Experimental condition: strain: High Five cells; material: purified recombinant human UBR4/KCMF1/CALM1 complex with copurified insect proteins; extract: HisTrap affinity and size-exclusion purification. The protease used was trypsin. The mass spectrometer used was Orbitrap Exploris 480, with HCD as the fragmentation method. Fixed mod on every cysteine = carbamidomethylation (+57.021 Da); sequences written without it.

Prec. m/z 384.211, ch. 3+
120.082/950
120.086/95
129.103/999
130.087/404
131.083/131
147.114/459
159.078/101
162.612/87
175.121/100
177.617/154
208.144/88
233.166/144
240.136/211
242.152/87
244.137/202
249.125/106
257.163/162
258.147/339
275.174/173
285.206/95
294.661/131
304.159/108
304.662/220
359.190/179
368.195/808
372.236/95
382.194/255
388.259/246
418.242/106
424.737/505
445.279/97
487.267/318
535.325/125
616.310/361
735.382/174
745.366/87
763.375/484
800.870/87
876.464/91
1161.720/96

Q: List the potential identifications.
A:
- RKSDEFLQK - 99%

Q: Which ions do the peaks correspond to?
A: 120.082 is immonium F; 129.103 is y1-H2O; 130.087 is y1-NH3; 147.114 is y1; 177.617 is b3-H2O²⁺; 242.152 is int. LQ; 244.137 is b4²⁺; 257.163 is y2-H2O; 258.147 is y2-NH3; 275.174 is y2; 285.206 is b2; 372.236 is b3; 382.194 is b6²⁺; 388.259 is y3; 487.267 is b4; 535.325 is y4; 616.310 is b5; 735.382 is a6; 745.366 is b6-H2O; 763.375 is b6; 876.464 is b7

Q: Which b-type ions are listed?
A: b2, b3, b4, b5, b6 and b7.

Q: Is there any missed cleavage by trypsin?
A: Missed cleavages: 2; C-terminal to R1 and K2.